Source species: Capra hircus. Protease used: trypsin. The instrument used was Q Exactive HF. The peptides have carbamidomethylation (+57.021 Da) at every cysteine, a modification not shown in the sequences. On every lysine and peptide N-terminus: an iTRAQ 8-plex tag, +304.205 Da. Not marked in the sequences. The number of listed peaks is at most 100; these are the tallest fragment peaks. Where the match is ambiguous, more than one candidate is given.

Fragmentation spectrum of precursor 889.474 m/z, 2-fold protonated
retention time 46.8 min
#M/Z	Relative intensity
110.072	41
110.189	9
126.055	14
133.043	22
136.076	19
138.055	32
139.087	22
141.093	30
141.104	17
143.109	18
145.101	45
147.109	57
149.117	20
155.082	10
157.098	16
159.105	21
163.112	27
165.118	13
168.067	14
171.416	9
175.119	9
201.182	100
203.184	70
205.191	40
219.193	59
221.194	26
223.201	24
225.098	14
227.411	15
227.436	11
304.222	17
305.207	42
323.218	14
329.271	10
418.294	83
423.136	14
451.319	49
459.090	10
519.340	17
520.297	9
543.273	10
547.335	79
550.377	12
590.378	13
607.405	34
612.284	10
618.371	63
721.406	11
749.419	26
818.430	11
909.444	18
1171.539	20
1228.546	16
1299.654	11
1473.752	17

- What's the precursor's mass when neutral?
  Neutral mass = 2 × (m/z − 1.00728) = 1776.933 Da.

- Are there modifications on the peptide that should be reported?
  The answer is no.

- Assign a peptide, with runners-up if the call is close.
  LEAMCFDGVK
Estimated confidence: 99%

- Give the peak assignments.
    133.043 imm(C(cam))
  418.294 b1
  451.319 y1
  519.340 a2
  547.335 b2
  550.377 y2
  590.378 a3
  607.405 y3
  618.371 b3
  749.419 b4
  909.444 b5
  1171.539 b7
  1228.546 b8